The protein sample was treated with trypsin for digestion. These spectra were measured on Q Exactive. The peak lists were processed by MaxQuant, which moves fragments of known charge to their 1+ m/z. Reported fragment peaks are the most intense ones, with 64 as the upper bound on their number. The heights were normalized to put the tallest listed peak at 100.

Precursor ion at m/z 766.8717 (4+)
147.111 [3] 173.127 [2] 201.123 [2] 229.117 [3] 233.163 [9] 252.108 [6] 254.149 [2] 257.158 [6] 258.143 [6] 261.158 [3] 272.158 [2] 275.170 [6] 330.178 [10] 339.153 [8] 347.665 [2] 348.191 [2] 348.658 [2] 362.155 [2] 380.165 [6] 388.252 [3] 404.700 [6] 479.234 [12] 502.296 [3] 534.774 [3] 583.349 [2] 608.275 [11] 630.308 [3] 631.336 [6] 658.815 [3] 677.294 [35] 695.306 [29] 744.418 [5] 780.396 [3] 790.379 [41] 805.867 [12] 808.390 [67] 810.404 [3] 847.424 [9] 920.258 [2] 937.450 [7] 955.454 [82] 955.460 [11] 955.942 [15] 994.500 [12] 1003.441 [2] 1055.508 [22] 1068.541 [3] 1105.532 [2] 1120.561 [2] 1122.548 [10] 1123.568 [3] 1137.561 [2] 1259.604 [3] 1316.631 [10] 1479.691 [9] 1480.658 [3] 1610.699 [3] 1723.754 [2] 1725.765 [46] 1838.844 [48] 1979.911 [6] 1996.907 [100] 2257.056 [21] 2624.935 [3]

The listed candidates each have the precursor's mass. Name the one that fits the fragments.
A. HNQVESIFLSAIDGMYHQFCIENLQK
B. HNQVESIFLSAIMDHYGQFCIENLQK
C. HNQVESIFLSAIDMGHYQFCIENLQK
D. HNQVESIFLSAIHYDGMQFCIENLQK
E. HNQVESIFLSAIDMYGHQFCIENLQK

E. Ion matches (b and y): 28 for A, 26 for B, 27 for C, 25 for D and 31 for E.

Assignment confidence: 0.99
Peaks accounted for: 147.111 is y1, 173.127 is int. SI-CO, 201.123 is int. SI, 229.117 is int. VE, 233.163 is int. IF-CO, 252.108 is b2, 254.149 is int. LSA-H2O, 257.158 is y2-H2O, 258.143 is y2-NH3, 261.158 is int. IF, 272.158 is int. LSA, 275.170 is y2, 330.178 is int. SIF-H2O, 339.153 is b6-H2O++, 348.191 is int. SIF, 362.155 is b3-H2O, 380.165 is b3, 388.252 is y3, 404.700 is b7++, 479.234 is b4, 502.296 is y4, 534.774 is b9++, 608.275 is b5, 630.308 is y10++, 631.336 is y5, 658.815 is y11++, 677.294 is b6-H2O, 695.306 is b6, 744.418 is y6, 780.396 is a7, 790.379 is b7-H2O, 805.867 is y13++, 808.390 is b7, 847.424 is y7, 937.450 is b8-H2O, 955.454 is y16++, 955.460 is b8, 994.500 is y8, 1055.508 is y18++, 1068.541 is b9, 1105.532 is y9-NH3, 1122.548 is y9, 1137.561 is b10-H2O, 1259.604 is y10, 1316.631 is y11, 1479.691 is y12, 1725.765 is y14, 1838.844 is y15, 1979.911 is y17-NH3, 1996.907 is y17, 2257.056 is y19